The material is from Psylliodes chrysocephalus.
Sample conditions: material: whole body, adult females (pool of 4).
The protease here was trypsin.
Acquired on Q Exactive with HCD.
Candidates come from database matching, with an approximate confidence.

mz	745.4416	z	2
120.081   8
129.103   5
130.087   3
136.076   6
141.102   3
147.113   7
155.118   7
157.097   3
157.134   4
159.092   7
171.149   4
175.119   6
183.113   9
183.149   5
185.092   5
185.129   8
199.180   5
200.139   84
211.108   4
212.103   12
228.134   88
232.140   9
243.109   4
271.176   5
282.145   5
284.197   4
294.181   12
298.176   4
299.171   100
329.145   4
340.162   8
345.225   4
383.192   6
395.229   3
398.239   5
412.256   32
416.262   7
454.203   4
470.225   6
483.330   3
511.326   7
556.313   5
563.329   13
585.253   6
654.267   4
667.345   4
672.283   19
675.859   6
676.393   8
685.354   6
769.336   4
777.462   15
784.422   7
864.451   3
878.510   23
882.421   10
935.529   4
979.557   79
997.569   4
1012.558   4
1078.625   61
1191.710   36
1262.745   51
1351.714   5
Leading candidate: NIALVTTTIFALGR, 0.99
Chemical formula: C68H116N18O19
Calculated mass: 1488.8664 Da
Precursor mass error: +1.5 ppm
From protein: Calponin-homology (CH) domain-containing protein (PSYICH_LOCUS6789, A0A9P0GE06)
Location: 107-120
Taxon: Psylliodes chrysocephalus
Precursor neutral mass: 1488.869 Da
Residues whose order the peaks leave open: N1-I2, T8-I9
Ion assignments: 120.081 is immonium F | 157.134 is int IA-CO | 175.119 is y1 | 185.129 is int IA | 200.139 is a2 | 211.108 is b2-NH3 | 228.134 is b2 | 232.140 is y2 | 271.176 is a3 | 282.145 is b3-NH3 | 284.197 is int ALV | 299.171 is b3 | 345.225 is y3 | 395.229 is b4-NH3 | 412.256 is b4 | 416.262 is y4 | 483.330 is a5 | 511.326 is b5 | 563.329 is y5 | 777.462 is y7 | 878.510 is y8 | 979.557 is y9 | 1078.625 is y10 | 1191.710 is y11 | 1262.745 is y12